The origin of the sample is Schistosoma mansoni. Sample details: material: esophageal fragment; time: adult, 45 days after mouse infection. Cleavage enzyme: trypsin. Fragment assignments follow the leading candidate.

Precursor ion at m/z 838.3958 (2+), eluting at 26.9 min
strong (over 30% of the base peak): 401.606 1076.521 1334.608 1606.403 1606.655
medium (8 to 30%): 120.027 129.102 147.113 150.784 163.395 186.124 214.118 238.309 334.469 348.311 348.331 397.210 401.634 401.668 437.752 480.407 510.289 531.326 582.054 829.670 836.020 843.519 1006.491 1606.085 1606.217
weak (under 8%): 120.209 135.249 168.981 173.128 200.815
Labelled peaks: y1 +K (147.113); y4 +IRD (531.326); y9 (1076.521); y11 +EE (1334.608); b2 +NV (214.118); y1-H2O (129.102); a2 (186.124)
Sequences that fit:
  NVQEEATEEDIRDK: 90%
Elemental formula: C67H110N20O30
Monoisotopic mass: 1674.7697 Da
Precursor error: +4.4 ppm
Matched intensity: 24%
Bond coverage: 5 of 13
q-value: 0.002
Protein: RNA-binding protein 8A (G4VF55)
Location: 43-56
Observed mass: 1674.777 Da